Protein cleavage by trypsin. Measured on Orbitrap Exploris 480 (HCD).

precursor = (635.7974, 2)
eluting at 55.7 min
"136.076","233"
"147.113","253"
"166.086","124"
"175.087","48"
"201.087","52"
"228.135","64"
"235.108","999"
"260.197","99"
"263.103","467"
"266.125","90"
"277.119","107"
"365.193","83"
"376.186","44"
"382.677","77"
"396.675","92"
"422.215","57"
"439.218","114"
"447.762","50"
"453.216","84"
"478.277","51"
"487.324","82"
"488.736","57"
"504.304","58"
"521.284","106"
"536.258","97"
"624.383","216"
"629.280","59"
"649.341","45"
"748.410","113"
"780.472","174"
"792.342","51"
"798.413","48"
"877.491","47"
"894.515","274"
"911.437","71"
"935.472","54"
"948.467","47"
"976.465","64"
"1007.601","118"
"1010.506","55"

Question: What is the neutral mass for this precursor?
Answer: Subtract 1.00728 from the m/z and multiply the result by 2: 1269.580 Da.

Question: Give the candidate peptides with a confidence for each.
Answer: GDYHRYLAEF - 99%

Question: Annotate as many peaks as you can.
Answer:
m/z 136.08: immonium Y
m/z 166.09: y(1)
m/z 277.12: y(2)-H2O
m/z 396.68: b(6)(2+)
m/z 453.22: b(7)(2+)
m/z 488.74: b(8)(2+)
m/z 629.28: b(5)
m/z 792.34: b(6)
m/z 798.41: y(6)
m/z 935.47: y(7)
m/z 948.47: a(8)
m/z 976.47: b(8)